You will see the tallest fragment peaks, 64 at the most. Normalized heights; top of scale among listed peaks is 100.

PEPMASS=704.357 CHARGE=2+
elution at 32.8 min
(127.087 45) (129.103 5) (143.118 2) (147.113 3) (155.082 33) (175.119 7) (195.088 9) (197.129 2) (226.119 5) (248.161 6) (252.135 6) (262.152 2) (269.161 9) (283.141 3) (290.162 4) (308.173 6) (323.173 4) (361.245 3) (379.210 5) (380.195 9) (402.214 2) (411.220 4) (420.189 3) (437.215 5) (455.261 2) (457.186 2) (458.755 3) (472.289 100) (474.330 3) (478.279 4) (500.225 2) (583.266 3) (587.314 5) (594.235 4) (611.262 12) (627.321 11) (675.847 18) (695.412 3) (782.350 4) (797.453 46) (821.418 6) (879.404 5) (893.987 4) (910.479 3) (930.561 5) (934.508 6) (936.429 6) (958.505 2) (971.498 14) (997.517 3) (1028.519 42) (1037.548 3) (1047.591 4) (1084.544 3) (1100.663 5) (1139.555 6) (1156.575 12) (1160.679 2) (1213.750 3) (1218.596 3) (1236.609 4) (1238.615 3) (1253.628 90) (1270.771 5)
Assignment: GPPQGC(+71.04)PLDPLSR
Probability correct: 90%
Elemental formula: C60H98N18O19S; Theoretical neutral mass: 1406.6976 Da; Protein: Uncharacterized protein KIAA1671 (KIAA1671, Q9BY89); Residues: 877-889; Order taken from the database: P7-L8, P10-L11
Ion assignments: [(472.29, "y(4)"), (1253.63, "y(11)"), (797.45, "y(7)"), (127.09, "a(2)"), (1028.52, "y(9)"), (155.08, "b(2)"), (675.85, "y(12)²⁺"), (971.50, "y(8)"), (1156.58, "y(10)"), (611.26, "b(6)"), (627.32, "y(11)²⁺"), (380.20, "b(4)"), (175.12, "y(1)"), (1139.56, "y(10)-NH3"), (936.43, "b(9)"), (252.14, "b(3)"), (587.31, "y(5)"), (226.12, "internal PQ"), (437.22, "b(5)"), (1236.61, "y(11)-NH3"), (594.24, "b(6)-NH3"), (323.17, "internal PPQ"), (283.14, "internal PQG"), (420.19, "b(5)-NH3"), (583.27, "a(6)"), (455.26, "y(4)-NH3"), (457.19, "internal PQGC(+71.04)"), (262.15, "y(2)")]

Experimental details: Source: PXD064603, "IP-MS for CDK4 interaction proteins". The sample derives from Homo sapiens. The sample: strain: HEK-293T; material: cells; genotype: Flag empty vector; treatment: anti-Flag immunoprecipitation; time: 48 h after transfection; extract: Flag M2-agarose pull-down, SDS-PAGE. The peptides come from proteins digested with trypsin. The spectra come from Orbitrap Fusion Lumos, and fragmentation was by HCD.